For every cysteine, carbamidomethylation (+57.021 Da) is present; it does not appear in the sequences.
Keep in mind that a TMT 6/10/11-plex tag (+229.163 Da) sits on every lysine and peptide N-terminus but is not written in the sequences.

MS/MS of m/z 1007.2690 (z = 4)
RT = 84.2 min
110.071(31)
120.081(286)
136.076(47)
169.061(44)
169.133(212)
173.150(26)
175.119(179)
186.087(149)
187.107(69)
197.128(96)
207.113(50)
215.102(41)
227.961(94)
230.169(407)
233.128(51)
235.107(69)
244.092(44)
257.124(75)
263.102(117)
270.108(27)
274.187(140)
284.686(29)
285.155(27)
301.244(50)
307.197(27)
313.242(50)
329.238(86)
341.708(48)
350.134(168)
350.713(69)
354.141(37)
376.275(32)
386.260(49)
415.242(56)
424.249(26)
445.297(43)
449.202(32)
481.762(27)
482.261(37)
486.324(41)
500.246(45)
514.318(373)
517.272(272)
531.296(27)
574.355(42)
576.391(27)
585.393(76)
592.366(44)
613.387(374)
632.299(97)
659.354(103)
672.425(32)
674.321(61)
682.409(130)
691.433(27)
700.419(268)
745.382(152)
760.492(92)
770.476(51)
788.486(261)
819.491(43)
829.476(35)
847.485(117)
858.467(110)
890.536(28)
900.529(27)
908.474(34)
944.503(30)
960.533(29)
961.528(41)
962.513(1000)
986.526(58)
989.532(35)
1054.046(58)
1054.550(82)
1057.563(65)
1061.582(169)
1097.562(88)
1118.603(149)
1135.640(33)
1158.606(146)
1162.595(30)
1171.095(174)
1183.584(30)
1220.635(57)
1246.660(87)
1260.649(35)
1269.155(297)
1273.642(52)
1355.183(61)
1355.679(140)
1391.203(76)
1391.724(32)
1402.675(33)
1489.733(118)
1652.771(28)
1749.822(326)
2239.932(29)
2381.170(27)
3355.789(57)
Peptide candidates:
- VGQVSFDVGQAGDPVFSKPYSEDTAQLIDNEVR [99%]
Chemical formula: C172[13C]8H279N43[15N]2O59 | Monoisotopic mass: 4025.0424 Da | Mass error: +1.1 ppm | Bond coverage: 28 of 32 | Source protein: AFG3 like matrix AAA peptidase subunit 2, isoform A (Afg3l2, Q8T4G5) | Measured neutral mass: 4025.047 Da | Stretches of unproven order: G12-P14, Y20-S21, N30-E31
Annotated peaks: 175.119 [y1], 274.187 [y2], 517.272 [y4], 632.299 [y5], 745.382 [y6], 858.467 [y7], 986.526 [y8], 1057.563 [y9], 1158.606 [y10], 1273.642 [y11], 1402.675 [y12], 1652.771 [y14], 1749.822 [y15], 1054.046 [y16++], 1097.562 [y17++], 1171.095 [y18++], 1220.635 [y19++], 1355.183 [y22++], 329.238 [b1], 386.260 [b2], 514.318 [b3], 613.387 [b4], 700.419 [b5], 847.485 [b6], 962.513 [b7], 1061.582 [b8], 1118.603 [b9], 1246.660 [b10], 500.246 [y4-NH3], 682.409 [b5-H2O], 829.476 [b6-H2O], 944.503 [b7-H2O], 301.244 [a1], 486.324 [a3], 585.393 [a4], 672.425 [a5], 819.491 [a6], 169.133 [int PV-CO], 186.087 [int GQ], 187.107 [int VS], 197.128 [int PV], 207.113 [int SF-CO], 215.102 [int DV], 235.107 [int SF], 244.092 [int NE], 257.124 [int GQA], 263.102 [int FD], 270.108 [int GDP], 285.155 [int GQV], 350.134 [int SFD], 445.297 [int SK], 449.202 [int VSFD], 574.355 [int FSK-H2O], 592.366 [int FSK], 691.433 [int VFSK], 788.486 [int PVFSK], 120.081 [imm(F)], 136.076 [imm(Y)], 230.169 [whole tag], 1054.550 [y16++ M+1], 1355.679 [y22++ M+1]

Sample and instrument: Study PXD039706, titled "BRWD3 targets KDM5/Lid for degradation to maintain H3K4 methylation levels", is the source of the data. The sample was taken from Drosophila melanogaster. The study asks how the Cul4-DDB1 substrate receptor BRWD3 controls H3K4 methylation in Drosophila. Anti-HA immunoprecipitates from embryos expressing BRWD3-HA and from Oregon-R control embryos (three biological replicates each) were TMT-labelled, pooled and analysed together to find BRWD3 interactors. The sample: material: embryos; time: 18-24 h after egg laying; extract: anti-HA immunoprecipitation; mixed conditions: BRWD3-HA IP and Oregon-R control IP, 3 replicates each. Digestion of the proteins employed trypsin. MS instrument: Orbitrap Fusion | fragmentation: HCD.